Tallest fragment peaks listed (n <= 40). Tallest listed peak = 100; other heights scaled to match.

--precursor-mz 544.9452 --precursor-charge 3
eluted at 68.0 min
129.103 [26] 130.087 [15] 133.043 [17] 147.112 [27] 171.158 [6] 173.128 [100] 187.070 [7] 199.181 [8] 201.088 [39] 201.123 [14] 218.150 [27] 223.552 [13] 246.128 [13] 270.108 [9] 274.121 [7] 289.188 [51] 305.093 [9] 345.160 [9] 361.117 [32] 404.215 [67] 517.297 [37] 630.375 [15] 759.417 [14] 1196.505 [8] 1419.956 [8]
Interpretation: SIAEC[Carbamidomethyl]LAEELIN[Deamidated]AAK
Est. probability: 0.99
PTMs: carbamidomethylation on C5 and deamidation on N12
Molecular formula: C69H117N17O26S
Share of listed intensity explained: 89%
Protein match: Small ribosomal subunit protein uS7 domain-containing protein (SMACR_08178, A0A8S8ZMV6)
Residues: 177-191
Species: Sordaria macrospora
Measured neutral mass: 1631.814 Da
Order not shown by the fragments: S1-I2, A3-E8
Interpreted peaks: 129.103 [y1-H2O], 130.087 [y1-NH3], 133.043 [immonium C(cam)], 147.112 [y1], 173.128 [a2], 187.070 [N[Deamidated]A internal], 201.088 [AE internal], 201.123 [b2], 218.150 [y2], 246.128 [C[Carbamidomethyl]L-CO internal], 274.121 [C[Carbamidomethyl]L internal], 289.188 [y3], 345.160 [C[Carbamidomethyl]LA internal], 361.117 [AEC[Carbamidomethyl] internal], 404.215 [y4], 517.297 [y5], 630.375 [y6], 759.417 [y7]

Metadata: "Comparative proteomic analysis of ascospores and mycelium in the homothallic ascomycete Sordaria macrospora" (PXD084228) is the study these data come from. The sample analysed here came from Sordaria macrospora. Sample details: genotype: wild type; medium: SWG medium. Digestion: trypsin. MS instrument: Q Exactive HF | fragmentation: HCD.